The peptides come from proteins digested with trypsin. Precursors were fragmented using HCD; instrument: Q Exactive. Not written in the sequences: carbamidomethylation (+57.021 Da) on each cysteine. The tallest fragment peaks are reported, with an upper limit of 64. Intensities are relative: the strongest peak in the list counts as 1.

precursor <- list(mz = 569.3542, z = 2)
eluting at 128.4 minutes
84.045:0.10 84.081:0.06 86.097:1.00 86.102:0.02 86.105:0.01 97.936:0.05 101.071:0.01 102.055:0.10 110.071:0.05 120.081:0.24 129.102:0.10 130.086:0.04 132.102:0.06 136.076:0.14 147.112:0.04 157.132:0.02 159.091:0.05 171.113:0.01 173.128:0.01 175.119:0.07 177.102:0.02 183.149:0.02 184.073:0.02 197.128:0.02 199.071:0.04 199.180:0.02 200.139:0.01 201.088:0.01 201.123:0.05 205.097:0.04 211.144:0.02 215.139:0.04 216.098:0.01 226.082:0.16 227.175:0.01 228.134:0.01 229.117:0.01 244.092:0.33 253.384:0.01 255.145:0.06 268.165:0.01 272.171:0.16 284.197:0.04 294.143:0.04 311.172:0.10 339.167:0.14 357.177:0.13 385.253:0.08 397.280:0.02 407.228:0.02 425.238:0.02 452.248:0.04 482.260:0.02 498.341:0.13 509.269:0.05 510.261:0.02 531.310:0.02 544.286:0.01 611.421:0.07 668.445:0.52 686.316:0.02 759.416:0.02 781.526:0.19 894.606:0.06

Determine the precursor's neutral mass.
A neutral mass of 1136.694 Da follows from (m/z − 1.00728) × 2.

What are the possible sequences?
  ENLLGLLLPR - secure

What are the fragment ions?
imm(E-H2O) at 84.045, imm(L/I) at 86.097, a1 at 102.055, internal-LG at 171.113, y1 at 175.119, internal-LP-CO at 183.149, internal-LL-CO at 199.180, internal-NL-CO at 200.139, internal-LP at 211.144, a2 at 216.098, b2-H2O at 226.082, internal-LL at 227.175, internal-NL at 228.134, b2 at 244.092, y2-NH3 at 255.145, y2 at 272.171, internal-LLG at 284.197, b3-H2O at 339.167, b3 at 357.177, y3 at 385.253, internal-LLGL at 397.280, b4-H2O at 452.248, y4 at 498.341, b5-H2O at 509.269, b5-NH3 at 510.261, y5 at 611.421, y6 at 668.445, y7 at 781.526, y8 at 894.606